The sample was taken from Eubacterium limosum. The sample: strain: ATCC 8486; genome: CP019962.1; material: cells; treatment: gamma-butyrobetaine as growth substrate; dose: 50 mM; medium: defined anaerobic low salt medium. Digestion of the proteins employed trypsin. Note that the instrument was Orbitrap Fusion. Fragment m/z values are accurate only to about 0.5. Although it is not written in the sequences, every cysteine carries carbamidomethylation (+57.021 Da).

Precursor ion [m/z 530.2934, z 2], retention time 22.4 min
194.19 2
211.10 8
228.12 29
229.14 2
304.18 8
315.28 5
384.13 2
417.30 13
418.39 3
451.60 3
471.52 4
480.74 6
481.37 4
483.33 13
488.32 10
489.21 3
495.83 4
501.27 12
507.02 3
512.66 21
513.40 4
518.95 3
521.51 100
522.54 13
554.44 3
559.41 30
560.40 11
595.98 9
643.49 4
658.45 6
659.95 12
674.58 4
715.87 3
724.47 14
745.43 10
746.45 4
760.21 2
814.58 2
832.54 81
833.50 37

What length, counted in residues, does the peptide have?
The peptide is 10 residues long.

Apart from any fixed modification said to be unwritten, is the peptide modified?
None.

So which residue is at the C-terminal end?
Arginine (R).

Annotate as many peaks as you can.
y2	304.18
y3	417.30
y4	488.32
y5	559.41
y6	658.45
y7	745.43
y8	832.54
y9++	480.74
b2	228.12
b3	315.28
b5	501.27
b7	643.49
y8-H2O	814.58
b2-NH3	211.10
b4-H2O	384.13
b5-H2O	483.33
b6-H2O	554.44
precursor-H2O++	521.51
y3 M+1	418.39
y4 M+1	489.21
y5 M+1	560.40
y7 M+1	746.45
y8 M+1	833.50

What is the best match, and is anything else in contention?
VQSSVAAIER (99%)

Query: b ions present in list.
b2, b3, b5 and b7.

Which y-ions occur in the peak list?
y2, y3, y4, y5, y6, y7, y8 and y9.